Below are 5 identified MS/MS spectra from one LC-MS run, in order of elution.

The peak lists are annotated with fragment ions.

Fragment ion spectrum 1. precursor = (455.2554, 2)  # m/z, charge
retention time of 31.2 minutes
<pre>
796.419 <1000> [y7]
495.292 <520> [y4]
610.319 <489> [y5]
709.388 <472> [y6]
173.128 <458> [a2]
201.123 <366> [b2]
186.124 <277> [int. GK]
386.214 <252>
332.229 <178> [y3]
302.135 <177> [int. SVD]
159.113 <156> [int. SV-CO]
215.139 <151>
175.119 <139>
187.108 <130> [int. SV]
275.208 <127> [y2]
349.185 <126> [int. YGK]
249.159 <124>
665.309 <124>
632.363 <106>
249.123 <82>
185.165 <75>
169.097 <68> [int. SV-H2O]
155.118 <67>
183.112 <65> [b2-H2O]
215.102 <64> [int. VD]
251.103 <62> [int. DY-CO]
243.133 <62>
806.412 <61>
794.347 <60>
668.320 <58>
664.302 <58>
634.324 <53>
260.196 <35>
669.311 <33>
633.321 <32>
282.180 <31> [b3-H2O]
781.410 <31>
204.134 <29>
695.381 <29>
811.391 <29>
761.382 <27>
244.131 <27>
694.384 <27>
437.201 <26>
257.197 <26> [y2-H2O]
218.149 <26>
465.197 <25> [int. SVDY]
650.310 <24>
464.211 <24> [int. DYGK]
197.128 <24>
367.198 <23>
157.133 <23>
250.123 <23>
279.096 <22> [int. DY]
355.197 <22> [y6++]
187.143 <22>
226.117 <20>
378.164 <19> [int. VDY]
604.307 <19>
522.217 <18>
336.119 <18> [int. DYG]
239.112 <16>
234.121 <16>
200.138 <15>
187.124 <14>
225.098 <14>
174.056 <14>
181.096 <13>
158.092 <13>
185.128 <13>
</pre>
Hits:
1) LSVDYGKK (95%)
Backbone bonds with an ion: 6 of 7 | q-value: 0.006 | Stretches of unproven order: none

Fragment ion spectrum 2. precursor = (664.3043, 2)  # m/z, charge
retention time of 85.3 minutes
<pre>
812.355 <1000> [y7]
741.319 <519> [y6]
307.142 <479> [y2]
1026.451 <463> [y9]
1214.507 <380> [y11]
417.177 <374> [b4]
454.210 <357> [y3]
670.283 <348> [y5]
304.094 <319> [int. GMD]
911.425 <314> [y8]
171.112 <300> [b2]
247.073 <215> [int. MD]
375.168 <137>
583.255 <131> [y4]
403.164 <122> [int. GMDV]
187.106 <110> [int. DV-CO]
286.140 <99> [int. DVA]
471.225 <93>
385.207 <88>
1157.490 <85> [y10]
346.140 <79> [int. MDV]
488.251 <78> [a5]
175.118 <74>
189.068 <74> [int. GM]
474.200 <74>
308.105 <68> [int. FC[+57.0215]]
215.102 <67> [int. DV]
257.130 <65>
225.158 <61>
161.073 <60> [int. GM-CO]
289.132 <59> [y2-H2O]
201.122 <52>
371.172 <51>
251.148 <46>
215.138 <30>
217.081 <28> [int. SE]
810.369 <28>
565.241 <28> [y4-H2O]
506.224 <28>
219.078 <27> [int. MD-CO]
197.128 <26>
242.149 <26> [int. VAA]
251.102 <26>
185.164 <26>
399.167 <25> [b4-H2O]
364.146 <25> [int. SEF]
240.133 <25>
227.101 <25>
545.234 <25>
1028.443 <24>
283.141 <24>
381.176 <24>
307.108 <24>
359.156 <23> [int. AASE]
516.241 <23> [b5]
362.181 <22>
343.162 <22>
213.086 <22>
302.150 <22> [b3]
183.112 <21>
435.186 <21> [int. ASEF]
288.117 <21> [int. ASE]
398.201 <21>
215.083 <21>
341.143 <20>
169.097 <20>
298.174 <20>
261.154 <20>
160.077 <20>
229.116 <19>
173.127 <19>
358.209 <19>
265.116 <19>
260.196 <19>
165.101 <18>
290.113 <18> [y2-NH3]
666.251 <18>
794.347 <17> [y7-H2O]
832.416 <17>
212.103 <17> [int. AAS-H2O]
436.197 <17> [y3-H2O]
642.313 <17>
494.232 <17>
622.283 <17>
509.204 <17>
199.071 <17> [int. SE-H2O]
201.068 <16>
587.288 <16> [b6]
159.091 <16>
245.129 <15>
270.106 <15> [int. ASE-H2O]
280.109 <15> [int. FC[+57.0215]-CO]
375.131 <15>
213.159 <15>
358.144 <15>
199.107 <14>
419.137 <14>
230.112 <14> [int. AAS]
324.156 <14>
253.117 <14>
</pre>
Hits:
1) IGMDVAASEFC[+57.0215]K (99%)
Backbone bonds with an ion: 10 of 11 | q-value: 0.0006 | Stretches of unproven order: C11-K12

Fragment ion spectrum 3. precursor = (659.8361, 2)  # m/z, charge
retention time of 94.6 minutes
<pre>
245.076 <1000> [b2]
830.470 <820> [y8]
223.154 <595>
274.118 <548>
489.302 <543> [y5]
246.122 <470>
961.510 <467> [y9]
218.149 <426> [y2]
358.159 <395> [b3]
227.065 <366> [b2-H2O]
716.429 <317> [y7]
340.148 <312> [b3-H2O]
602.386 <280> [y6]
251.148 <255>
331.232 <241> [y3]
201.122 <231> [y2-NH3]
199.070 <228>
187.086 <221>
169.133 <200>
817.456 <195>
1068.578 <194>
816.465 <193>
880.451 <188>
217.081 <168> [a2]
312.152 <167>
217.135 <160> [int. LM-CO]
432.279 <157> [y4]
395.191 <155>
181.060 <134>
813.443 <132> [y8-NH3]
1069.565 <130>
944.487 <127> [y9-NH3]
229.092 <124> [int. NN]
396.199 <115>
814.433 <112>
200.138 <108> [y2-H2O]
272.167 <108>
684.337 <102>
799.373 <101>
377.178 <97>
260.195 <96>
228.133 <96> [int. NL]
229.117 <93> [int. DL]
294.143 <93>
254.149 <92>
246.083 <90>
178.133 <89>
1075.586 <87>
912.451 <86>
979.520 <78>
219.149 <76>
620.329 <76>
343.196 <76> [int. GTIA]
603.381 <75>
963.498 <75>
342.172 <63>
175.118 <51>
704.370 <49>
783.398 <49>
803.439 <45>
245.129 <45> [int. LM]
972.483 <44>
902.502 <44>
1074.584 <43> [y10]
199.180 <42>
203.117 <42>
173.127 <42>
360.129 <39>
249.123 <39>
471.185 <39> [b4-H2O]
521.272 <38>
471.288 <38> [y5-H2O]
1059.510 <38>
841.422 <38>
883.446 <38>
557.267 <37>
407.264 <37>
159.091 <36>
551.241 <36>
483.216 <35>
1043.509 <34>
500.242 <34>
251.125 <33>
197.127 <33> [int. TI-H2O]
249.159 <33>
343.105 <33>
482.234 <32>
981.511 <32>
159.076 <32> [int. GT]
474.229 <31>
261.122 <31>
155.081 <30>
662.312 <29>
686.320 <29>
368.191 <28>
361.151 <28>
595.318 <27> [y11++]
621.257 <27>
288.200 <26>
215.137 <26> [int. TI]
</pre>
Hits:
1) EDLMNNLGTIAK (99%)
Backbone bonds with an ion: 10 of 11 | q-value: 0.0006 | Stretches of unproven order: A11-K12

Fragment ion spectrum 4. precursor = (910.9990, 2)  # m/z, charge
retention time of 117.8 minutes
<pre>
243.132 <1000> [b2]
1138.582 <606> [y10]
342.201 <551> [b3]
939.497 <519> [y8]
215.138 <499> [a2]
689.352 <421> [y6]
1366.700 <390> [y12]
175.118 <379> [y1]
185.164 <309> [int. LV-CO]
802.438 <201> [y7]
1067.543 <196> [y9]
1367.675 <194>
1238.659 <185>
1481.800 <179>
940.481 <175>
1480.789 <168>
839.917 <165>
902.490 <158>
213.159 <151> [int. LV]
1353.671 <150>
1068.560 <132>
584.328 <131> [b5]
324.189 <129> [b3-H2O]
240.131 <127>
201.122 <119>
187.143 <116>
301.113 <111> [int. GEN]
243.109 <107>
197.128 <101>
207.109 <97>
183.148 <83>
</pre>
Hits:
1) ELVLEVAQHLGENTIR (99%)
Backbone bonds with an ion: 10 of 15 | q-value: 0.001 | Stretches of unproven order: E1-L2, G11-I15

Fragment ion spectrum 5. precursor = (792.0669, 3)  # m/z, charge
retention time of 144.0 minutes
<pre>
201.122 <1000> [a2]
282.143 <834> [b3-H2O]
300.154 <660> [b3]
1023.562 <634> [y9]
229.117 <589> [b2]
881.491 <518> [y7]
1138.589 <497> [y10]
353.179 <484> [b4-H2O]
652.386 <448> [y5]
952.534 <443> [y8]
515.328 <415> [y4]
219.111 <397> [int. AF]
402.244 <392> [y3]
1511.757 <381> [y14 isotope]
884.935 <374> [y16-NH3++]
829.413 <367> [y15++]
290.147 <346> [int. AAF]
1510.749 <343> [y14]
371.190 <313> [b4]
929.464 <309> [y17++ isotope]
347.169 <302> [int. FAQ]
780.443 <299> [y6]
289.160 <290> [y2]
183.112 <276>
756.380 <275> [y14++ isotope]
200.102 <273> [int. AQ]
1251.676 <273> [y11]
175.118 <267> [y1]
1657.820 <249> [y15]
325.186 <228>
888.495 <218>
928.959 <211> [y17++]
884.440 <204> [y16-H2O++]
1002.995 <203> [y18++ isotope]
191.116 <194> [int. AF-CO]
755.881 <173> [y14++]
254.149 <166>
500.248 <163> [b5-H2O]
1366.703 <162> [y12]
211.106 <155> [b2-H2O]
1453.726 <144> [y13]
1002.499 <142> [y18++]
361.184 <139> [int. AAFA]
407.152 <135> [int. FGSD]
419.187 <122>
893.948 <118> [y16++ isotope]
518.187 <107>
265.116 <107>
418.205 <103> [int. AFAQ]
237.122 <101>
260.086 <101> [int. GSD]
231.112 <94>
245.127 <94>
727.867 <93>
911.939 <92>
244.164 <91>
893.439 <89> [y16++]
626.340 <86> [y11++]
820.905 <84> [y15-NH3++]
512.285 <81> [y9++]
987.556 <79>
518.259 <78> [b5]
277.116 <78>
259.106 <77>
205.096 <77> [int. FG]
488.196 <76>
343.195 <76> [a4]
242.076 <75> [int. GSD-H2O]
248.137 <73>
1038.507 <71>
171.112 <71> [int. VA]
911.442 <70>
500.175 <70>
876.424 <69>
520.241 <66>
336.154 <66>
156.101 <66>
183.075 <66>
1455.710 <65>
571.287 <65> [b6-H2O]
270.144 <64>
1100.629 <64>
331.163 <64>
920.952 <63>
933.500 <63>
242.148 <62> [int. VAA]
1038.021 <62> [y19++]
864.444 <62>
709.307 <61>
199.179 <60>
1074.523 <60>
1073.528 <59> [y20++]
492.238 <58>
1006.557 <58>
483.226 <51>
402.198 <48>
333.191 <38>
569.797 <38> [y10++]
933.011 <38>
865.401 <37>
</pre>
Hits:
1) EVAAFAQFGSDLDAATQHLLNR (99%)
Backbone bonds with an ion: 20 of 21 | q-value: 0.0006 | Stretches of unproven order: E1-V2

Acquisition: Peptides were generated by digestion with trypsin. MS/MS acquired on Q Exactive.